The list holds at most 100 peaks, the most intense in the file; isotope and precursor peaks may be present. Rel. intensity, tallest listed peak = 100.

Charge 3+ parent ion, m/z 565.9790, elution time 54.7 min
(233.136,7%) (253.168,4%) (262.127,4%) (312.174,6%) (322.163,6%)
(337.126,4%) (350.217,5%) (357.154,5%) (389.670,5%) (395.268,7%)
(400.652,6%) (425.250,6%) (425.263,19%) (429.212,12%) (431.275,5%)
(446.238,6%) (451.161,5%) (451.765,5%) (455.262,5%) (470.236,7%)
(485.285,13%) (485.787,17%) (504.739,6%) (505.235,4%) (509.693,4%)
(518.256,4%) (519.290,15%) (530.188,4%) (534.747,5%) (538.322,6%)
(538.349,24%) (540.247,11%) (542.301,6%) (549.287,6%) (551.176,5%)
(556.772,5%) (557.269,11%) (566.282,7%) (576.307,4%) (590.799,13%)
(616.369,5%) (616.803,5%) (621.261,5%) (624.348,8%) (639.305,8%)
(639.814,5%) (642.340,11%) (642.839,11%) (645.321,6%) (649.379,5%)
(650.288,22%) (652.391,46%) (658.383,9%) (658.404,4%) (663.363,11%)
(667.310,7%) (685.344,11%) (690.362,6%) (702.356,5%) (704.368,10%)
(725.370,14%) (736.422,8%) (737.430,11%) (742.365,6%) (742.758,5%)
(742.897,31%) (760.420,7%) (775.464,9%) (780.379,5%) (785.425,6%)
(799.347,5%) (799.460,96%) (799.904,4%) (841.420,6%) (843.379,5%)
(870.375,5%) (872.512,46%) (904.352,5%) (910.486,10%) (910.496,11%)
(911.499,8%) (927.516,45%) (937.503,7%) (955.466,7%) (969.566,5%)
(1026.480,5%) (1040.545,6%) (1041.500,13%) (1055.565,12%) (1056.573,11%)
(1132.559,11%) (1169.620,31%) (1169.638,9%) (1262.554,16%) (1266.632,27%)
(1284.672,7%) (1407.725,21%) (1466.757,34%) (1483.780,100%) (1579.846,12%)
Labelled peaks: 312.174 y2, 357.154 internal NNQ, 395.268 b4-H2O, 425.263 y3, 429.212 internal SINN, 470.236 internal INNQ, 538.349 y4, 642.340 y10²⁺, 642.839 y10²⁺+i, 652.391 y5, 690.362 y11-NH3²⁺, 799.460 y6, 910.486 y7-NH3, 927.516 y7, 1055.565 y8, 1056.573 y8+i, 1169.620 y9, 1266.632 y10-NH3, 1466.757 y12-NH3, 1483.780 y12, 1579.846 y13-NH3
Candidate sequences: {"VLSINNQQFNILHR": 0.99}
Elemental formula: C75H122N24O21
Error: -3.8 ppm
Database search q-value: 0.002
Neutral mass: 1694.915 Da
Residues whose order the peaks leave open: V1-L2, S3-I4, H13-R14

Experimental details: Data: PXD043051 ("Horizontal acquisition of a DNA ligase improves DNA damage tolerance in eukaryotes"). Sample organism: Adineta vaga. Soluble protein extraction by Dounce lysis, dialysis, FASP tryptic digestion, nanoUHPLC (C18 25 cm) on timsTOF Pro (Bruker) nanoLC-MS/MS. Conditions of this sample: material: whole animal soluble protein extract. The digesting enzyme was trypsin. Measurements were performed with timsTOF Pro as the instrument.